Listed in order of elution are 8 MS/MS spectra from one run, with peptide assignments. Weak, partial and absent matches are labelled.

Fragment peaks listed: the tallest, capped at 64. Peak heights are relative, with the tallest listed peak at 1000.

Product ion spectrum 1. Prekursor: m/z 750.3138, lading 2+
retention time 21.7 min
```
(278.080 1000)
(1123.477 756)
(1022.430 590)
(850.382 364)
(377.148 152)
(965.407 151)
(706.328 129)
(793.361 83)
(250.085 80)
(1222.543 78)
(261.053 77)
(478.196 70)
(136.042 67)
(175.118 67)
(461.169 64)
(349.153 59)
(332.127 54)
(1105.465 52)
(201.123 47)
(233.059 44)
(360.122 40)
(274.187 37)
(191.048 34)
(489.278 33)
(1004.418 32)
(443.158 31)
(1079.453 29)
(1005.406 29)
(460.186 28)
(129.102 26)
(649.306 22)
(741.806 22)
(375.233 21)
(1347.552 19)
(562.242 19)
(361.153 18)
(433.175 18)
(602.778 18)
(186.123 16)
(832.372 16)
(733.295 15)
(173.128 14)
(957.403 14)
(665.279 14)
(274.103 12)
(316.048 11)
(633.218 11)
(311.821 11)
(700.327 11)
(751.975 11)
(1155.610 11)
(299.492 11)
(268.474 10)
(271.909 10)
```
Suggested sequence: M(diox)NVTGDGSGC(cam)NTVR
Confidence: highly likely, 85%
Lower-ranked matches: anything else (less likely, 15%)
Chemical formula: C55H94N20O25S2
Error: -0.7 ppm
Share of listed intensity explained: 91%
Peak identities: b2 at 278.080 | y11 at 1123.477 | y10 at 1022.430 | y8 at 850.382 | b3 at 377.148 | y9 at 965.407 | y6 at 706.328 | y7 at 793.361 | a2 at 250.085 | y12 at 1222.543 | b2-NH3 at 261.053 | b4 at 478.196 | a1 at 136.042 | y1 at 175.118 | b4-NH3 at 461.169 | a3 at 349.153 | y11-H2O at 1105.465 | internal-VT at 201.123 | b3-NH3 at 360.122 | y2 at 274.187 | y4 at 489.278 | y10-H2O at 1004.418 | y10-NH3 at 1005.406 | b4-H2O at 460.186 | y5 at 649.306 | precursor-NH3++ at 741.806 | y3 at 375.233 | y11++ at 562.242 | y8-H2O at 832.372 | internal-VT-CO at 173.128 | internal-TGD at 274.103 | b6-NH3 at 633.218

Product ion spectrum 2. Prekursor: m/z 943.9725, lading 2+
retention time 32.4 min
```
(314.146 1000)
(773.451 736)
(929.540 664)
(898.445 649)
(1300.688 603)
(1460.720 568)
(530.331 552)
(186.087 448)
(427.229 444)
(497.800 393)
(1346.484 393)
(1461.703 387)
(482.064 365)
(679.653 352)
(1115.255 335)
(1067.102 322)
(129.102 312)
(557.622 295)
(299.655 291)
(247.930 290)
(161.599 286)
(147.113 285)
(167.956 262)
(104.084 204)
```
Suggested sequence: ANQLC(cam)DQQK(fo)GSVANVVK
Confidence: highly likely, 90%
Lower-ranked matches: none found
Chemical formula: C77H131N25O28S
Error: -0.6 ppm
Share of listed intensity explained: 54%
Peak identities: b3 at 314.146 | y8 at 773.451 | y9 at 929.540 | y12 at 1300.688 | y13 at 1460.720 | y5 at 530.331 | b2 at 186.087 | b4 at 427.229 | y1-H2O at 129.102 | y1 at 147.113

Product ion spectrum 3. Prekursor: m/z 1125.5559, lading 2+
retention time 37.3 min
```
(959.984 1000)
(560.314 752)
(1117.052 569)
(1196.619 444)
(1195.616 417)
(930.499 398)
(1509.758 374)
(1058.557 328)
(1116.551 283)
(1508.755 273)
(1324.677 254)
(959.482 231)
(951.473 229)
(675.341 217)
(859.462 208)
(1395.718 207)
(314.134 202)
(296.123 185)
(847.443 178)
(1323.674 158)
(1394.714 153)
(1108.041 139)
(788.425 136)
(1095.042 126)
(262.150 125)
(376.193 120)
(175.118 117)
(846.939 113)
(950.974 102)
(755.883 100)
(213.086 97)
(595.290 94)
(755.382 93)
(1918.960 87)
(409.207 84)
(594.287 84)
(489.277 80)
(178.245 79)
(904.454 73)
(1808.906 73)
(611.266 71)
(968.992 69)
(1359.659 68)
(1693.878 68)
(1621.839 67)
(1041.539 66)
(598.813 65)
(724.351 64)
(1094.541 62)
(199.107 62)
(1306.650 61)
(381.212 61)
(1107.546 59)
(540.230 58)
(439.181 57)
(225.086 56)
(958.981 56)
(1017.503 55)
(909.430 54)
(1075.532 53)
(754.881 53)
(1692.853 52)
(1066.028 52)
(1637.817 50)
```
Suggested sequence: none found

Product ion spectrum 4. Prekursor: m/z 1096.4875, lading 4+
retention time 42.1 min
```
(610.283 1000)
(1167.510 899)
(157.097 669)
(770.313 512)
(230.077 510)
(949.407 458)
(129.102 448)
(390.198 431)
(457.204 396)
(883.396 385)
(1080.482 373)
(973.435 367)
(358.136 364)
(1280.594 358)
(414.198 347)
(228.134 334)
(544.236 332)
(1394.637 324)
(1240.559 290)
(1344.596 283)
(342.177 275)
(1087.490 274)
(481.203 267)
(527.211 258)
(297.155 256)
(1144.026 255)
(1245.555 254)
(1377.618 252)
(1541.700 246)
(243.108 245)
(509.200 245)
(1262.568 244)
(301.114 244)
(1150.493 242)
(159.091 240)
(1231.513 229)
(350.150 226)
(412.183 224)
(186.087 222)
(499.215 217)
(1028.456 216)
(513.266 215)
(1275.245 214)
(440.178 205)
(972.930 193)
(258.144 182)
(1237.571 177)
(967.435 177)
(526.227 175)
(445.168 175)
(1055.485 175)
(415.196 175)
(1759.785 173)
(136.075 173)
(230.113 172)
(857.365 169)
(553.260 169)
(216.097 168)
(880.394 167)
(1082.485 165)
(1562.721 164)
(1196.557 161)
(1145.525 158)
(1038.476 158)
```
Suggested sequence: VGANDSPTSQVDNDNK(cam)YWITQGQAMFNLSNM(ox)LC(cam)GYNEK
Confidence: less likely, 30%
Lower-ranked matches: anything else (more likely than not, 70%)
Peak identities: y5 at 610.283 | y10-CH4SO at 1167.510 | b2 at 157.097 | y6 at 770.313 | a2 at 129.102 | y3 at 390.198 | b5 at 457.204 | y7 at 883.396 | y9-CH4SO at 1080.482 | internal-GAND at 358.136 | y11-CH4SO at 1280.594 | internal-PTSQ at 414.198 | b3 at 228.134 | b6 at 544.236 | y12-CH4SO at 1394.637 | y11 at 1344.596 | b4 at 342.177 | b6-NH3 at 527.211 | y13-CH4SO at 1541.700 | internal-GAN at 243.108 | internal-AND at 301.114 | imm(W) at 159.091 | y10 at 1231.513 | internal-AMF at 350.150 | internal-PTSQV at 513.266 | b5-NH3 at 440.178 | y2-H2O at 258.144 | b6-H2O at 526.227 | internal-DNK(cam) at 415.196 | imm(Y) at 136.075 | y4 at 553.260 | b11-H2O at 1038.476

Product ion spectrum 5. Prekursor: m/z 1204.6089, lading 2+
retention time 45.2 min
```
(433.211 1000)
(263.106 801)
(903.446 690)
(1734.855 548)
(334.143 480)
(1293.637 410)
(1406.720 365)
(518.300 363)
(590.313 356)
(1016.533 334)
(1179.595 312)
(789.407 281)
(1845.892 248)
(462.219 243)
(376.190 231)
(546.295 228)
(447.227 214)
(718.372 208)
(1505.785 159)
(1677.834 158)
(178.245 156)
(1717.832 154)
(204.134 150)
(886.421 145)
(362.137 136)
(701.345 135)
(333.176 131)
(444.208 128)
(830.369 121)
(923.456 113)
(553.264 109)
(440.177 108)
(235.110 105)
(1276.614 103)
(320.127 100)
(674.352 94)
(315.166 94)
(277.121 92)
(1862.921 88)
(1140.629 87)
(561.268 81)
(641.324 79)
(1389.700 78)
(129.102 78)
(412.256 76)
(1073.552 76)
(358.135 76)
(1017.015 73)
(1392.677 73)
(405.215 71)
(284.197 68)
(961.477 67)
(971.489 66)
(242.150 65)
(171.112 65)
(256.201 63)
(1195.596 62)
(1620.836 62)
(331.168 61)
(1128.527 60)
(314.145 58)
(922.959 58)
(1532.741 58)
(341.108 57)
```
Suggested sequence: VM(diox)LGIQGGDVLNYINAQKEEGK
Confidence: highly likely, 90%
Lower-ranked matches: none found
Chemical formula: C103H170N28O36S
Error: -0.9 ppm
Share of listed intensity explained: 86%
Peak identities: b4 at 433.211 | b2 at 263.106 | y8 at 903.446 | y16 at 1734.855 | internal-M(diox)LG at 334.143 | y11 at 1293.637 | y12 at 1406.720 | a5 at 518.300 | y5 at 590.313 | y9 at 1016.533 | y10 at 1179.595 | y7 at 789.407 | y17-NH3 at 1845.892 | y4 at 462.219 | b3 at 376.190 | b5 at 546.295 | internal-M(diox)LGI at 447.227 | y6 at 718.372 | y15 at 1677.834 | y16-NH3 at 1717.832 | y2 at 204.134 | y8-NH3 at 886.421 | y6-NH3 at 701.345 | y3 at 333.176 | y4-H2O at 444.208 | y17-NH3++ at 923.456 | a2 at 235.110 | y11-NH3 at 1276.614 | b6 at 674.352 | y3-H2O at 315.166 | internal-M(diox)L at 277.121 | y17 at 1862.921 | y12-NH3 at 1389.700 | y1-H2O at 129.102 | internal-LGIQ at 412.256 | y20++ at 1073.552 | internal-QGGD at 358.135 | y19++ at 1017.015 | b13 at 1392.677 | a4 at 405.215 | internal-LGI at 284.197 | internal-IQ at 242.150 | internal-LG at 171.112 | precursor-H2O++ at 1195.596 | internal-NAQ at 314.145 | y17-H2O++ at 922.959

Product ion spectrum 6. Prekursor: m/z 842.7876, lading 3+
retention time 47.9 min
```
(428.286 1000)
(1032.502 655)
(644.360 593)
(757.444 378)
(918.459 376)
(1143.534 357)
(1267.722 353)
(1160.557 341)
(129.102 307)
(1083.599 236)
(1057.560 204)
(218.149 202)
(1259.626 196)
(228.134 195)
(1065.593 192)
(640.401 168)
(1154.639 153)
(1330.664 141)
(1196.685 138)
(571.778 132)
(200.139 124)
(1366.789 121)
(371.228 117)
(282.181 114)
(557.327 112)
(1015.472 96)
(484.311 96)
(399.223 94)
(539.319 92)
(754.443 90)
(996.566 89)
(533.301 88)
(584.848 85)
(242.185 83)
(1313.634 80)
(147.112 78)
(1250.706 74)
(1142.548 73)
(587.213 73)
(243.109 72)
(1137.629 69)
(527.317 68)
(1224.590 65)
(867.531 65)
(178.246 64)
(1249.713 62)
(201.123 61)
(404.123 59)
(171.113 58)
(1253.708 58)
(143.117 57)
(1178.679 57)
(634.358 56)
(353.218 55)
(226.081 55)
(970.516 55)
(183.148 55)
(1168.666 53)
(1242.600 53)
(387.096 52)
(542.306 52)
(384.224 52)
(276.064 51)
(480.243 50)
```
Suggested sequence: IKEIGVNLESLAVQN(deam)C(cam)ISEPLAK
Confidence: highly likely, 90%
Lower-ranked matches: none found
Chemical formula: C110H188N28O37S
Error: -0.0 ppm
Share of listed intensity explained: 83%
Peak identities: y4 at 428.286 | y9 at 1032.502 | y6 at 644.360 | y7 at 757.444 | y10-NH3 at 1143.534 | b12 at 1267.722 | y10 at 1160.557 | y1-H2O at 129.102 | b10 at 1083.599 | y2 at 218.149 | y11 at 1259.626 | internal-NL at 228.134 | b10-H2O at 1065.593 | b6 at 640.401 | y12 at 1330.664 | b11 at 1196.685 | y10-H2O++ at 571.778 | y2-H2O at 200.139 | b13 at 1366.789 | b3 at 371.228 | internal-PLA at 282.181 | y5 at 557.327 | y9-NH3 at 1015.472 | b4 at 484.311 | internal-EIGV at 399.223 | y5-H2O at 539.319 | b7 at 754.443 | b9 at 996.566 | b10-H2O++ at 533.301 | b2 at 242.185 | y12-NH3 at 1313.634 | y1 at 147.112 | b12-NH3 at 1250.706 | y10-H2O at 1142.548 | b8 at 867.531 | b12-H2O at 1249.713 | y2-NH3 at 201.123 | internal-QN(deam)C(cam) at 404.123 | internal-IG at 171.113 | internal-IG-CO at 143.117 | b11-H2O at 1178.679 | b3-H2O at 353.218 | y11-NH3 at 1242.600 | b10++ at 542.306 | internal-IGVN at 384.224 | internal-N(deam)C(cam) at 276.064

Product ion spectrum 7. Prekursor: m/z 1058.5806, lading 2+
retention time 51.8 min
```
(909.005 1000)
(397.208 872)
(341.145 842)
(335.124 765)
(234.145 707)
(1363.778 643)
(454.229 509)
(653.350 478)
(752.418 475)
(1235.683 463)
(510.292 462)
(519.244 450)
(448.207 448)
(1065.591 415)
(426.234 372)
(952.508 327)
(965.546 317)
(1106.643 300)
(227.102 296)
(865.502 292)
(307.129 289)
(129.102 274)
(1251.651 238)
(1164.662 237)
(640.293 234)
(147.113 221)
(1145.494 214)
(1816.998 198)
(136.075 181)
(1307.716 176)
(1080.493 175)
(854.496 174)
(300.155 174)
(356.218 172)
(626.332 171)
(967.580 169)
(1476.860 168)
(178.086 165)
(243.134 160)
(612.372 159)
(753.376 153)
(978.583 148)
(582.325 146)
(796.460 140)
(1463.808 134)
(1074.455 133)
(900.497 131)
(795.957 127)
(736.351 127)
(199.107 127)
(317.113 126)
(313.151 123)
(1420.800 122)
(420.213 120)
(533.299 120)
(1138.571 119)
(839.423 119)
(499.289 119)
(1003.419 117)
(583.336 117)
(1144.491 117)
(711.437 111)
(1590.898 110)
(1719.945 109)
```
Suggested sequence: ADIPENIKEQLIVE(me)LYSK
Confidence: highly likely, 90%
Lower-ranked matches: none found
Chemical formula: C96H158N22O31
Error: +0.1 ppm
Share of listed intensity explained: 67%
Source protein: Small ribosomal subunit protein uS4 (rpsD, A0A0H5BM77)
Location: 184-201
Peak identities: y15++ at 909.005 | b4 at 397.208 | internal-PEN at 341.145 | y2 at 234.145 | y11 at 1363.778 | internal-IPEN at 454.229 | y5 at 653.350 | y6 at 752.418 | y10 at 1235.683 | y4 at 510.292 | y16++ at 965.546 | y9 at 1106.643 | internal-PE at 227.102 | y7 at 865.502 | y1-H2O at 129.102 | b11 at 1251.651 | b6 at 640.293 | y1 at 147.113 | y15 at 1816.998 | imm(Y) at 136.075 | b3 at 300.155 | internal-IVE(me) at 356.218 | b11++ at 626.332 | y12 at 1476.860 | internal-VE(me) at 243.134 | b7 at 753.376 | y8 at 978.583 | internal-PENIK at 582.325 | y13++ 13C at 796.460 | b13 at 1463.808 | y15-NH3++ at 900.497 | y13++ at 795.957 | b7-NH3 at 736.351 | internal-PE-CO at 199.107 | internal-E(me)LY at 420.213 | b10 at 1138.571 | internal-IKEQ at 499.289 | y13 at 1590.898 | b15 at 1719.945

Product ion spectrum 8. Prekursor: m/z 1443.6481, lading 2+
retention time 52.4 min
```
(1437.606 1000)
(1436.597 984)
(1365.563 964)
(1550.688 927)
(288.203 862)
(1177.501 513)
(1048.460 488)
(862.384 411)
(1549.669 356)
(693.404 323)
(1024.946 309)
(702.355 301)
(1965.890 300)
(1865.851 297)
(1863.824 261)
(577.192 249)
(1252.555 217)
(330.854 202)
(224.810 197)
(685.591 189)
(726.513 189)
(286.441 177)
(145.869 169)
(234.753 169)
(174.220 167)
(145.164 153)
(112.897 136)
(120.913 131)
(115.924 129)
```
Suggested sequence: VLDNDGSGYTSNIIAGMEWC(cam)ANNDIR with an M+1 precursor
Confidence: highly likely, 90%
Lower-ranked matches: none found
Chemical formula: C120H185N35O44S2
Share of listed intensity explained: 57%
Peak identities: y12 13C at 1437.606 | y12 at 1436.597 | y11 at 1365.563 | y2 at 288.203 | y9 at 1177.501 | y8 at 1048.460 | y7 at 862.384 | y13 at 1549.669 | y6 at 702.355 | y16 at 1863.824

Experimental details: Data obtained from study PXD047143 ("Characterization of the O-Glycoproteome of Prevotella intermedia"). Sample from Prevotella intermedia ATCC 25611 = DSM 20706. Sample details: strain: ATCC 25611. The protease used was trypsin. Recorded on Orbitrap Fusion Lumos.